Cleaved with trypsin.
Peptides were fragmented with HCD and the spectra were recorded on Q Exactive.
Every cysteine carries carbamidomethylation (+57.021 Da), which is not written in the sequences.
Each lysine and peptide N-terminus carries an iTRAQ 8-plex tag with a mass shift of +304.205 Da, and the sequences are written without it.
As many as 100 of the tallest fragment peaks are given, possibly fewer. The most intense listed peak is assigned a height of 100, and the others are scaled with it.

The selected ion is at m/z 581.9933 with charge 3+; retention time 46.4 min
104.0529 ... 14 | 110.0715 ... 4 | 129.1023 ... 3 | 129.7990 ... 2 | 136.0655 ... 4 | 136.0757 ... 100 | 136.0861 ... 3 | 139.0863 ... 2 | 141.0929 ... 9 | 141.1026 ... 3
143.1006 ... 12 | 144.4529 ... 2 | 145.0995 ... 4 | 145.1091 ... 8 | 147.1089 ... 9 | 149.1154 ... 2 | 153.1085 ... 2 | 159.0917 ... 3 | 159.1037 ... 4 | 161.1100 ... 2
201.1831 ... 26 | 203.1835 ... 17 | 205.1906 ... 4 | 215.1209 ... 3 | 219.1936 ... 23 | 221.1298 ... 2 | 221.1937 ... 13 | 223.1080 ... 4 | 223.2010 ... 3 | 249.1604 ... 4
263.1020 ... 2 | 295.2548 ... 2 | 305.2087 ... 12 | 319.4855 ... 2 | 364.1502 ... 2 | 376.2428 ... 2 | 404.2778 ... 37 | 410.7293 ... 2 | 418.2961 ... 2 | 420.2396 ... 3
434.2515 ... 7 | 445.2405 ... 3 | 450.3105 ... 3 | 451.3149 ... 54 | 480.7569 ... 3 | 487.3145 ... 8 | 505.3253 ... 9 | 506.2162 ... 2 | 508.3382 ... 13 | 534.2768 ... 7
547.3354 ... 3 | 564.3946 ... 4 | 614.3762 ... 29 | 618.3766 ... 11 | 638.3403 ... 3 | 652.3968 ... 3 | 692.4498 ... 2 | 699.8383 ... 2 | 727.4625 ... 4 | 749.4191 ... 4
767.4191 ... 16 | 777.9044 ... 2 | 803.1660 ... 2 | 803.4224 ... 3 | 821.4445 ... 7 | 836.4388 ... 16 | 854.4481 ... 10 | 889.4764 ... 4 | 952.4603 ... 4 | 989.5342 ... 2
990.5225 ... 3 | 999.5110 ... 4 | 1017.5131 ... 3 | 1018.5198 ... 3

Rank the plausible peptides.
VTFDSYLYK - 99%

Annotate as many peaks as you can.
y1 +K (451.3149) | y2 +Y (614.3762) | y3 +L (727.4625) | b1 +V (404.2778) | b2 +T (505.3253) | b3 +F (652.3968) | b4 +D (767.4191) | b5 +S (854.4481) | b6 +Y (1017.5131) | b2-H2O (487.3145) | b5-H2O (836.4388) | b6-H2O (999.5110) | int(FD) (263.1020) | int(TFD) (364.1502) | imm Y (136.0757) | whole tag (305.2087) | b6 isotope (1018.5198)

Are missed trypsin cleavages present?
Missed sites: 0.

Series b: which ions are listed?
b1, b2, b3, b4, b5 and b6.

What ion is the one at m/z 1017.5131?
It is b6 at m/z 1017.5131: the first 6 residues (VTFDSY), charge 1+.

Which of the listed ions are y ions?
y1, y2 and y3.